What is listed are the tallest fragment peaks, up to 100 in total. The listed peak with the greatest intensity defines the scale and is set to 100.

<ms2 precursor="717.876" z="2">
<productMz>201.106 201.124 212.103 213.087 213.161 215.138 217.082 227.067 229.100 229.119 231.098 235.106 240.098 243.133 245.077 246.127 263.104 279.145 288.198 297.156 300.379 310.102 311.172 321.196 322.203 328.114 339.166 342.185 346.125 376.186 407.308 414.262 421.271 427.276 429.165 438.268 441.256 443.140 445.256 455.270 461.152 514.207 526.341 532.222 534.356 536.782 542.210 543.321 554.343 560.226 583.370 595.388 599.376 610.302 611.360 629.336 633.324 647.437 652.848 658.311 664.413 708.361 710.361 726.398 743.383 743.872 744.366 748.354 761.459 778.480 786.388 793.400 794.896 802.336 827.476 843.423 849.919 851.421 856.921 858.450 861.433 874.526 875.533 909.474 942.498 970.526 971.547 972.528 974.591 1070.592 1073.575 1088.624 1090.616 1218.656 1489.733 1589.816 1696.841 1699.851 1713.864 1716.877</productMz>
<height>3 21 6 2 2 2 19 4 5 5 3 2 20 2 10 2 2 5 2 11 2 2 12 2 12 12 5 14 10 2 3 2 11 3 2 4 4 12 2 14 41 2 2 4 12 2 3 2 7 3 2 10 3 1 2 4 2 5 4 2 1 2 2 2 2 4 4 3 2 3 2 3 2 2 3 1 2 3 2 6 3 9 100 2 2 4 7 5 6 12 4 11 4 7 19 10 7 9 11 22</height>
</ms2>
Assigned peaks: {"322.203": "y_3 +GNK(+4)", "421.271": "y_4 +V", "534.356": "y_5 +L", "647.437": "y_6 +I", "778.480": "y_7 +M", "875.533": "y_8 +P", "438.268": "y_8^2+", "217.082": "b_2 +DT", "346.125": "b_3 +E", "461.152": "b_4 +D", "560.226": "b_5 +V", "761.459": "y_7-NH3", "328.114": "b_3-H2O", "443.140": "b_4-H2O", "542.210": "b_5-H2O", "532.222": "a_5", "342.185": "int. PMI", "441.256": "int. VPMI", "455.270": "int. PMIL", "611.360": "int. PMILVG"}
Suggested sequence: DTEDVPMILVGNK(+4), probability 99%
Modified residues: a SILAC label on K13 | Theoretical neutral mass: 1433.7374 Da | Explained intensity: 43% | Cleavages seen: 9 of 12 | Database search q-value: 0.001 | Protein match: Ras-related protein Rap-1A (RAP1A, P62834) | Protein positions: 105-117 | Species: Homo sapiens | Measured neutral mass: 1433.737 Da | Stretches of unproven order: D1-T2, G11-K13

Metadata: Species of origin: Homo sapiens. Digestion protease: trypsin. The instrument in this experiment was Q Exactive HF-X. Note that fragments of known charge are reported as if singly charged.